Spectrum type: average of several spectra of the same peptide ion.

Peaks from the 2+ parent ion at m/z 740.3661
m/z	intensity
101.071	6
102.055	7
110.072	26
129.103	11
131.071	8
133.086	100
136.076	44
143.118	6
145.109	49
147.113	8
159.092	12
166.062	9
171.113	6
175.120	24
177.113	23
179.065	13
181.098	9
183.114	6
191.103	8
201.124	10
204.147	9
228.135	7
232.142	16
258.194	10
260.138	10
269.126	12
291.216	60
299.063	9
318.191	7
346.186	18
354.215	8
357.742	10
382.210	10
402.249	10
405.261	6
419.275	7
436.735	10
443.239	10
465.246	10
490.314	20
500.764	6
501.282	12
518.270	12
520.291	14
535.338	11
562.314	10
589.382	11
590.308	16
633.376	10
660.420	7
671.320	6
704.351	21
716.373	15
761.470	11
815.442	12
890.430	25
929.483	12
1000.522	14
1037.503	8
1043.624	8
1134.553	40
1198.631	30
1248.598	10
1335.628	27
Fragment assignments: 175.120 (y(1)) | 518.270 (y(4)) | 704.351 (y(5)) | 890.430 (y(6)) | 1037.503 (y(7)) | 1134.553 (y(8)) | 1248.598 (y(9)) | 232.142 (b(1)) | 346.186 (b(2)) | 443.239 (b(3)) | 590.308 (b(4)) | 204.147 (a(1)) | 318.191 (a(2)) | 562.314 (a(4)) | 101.071 (immonium Q) | 159.092 (immonium W) | 145.109 (cleaved tag)
ID: (itraq4)-SNPFWWTNQR
Certainty: almost certain, 99%
Modified residues: an iTRAQ 4-plex tag on the N-terminus
Molecular formula: C66[13C]3H94N19[15N]O17
Theoretical neutral mass: 1478.7177 Da
Intensity explained: 30%
Bond coverage: 7 of 9
Order taken from the database: T7-Q9

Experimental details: Source species: Plasmodium falciparum. Fragmentation technique: HCD.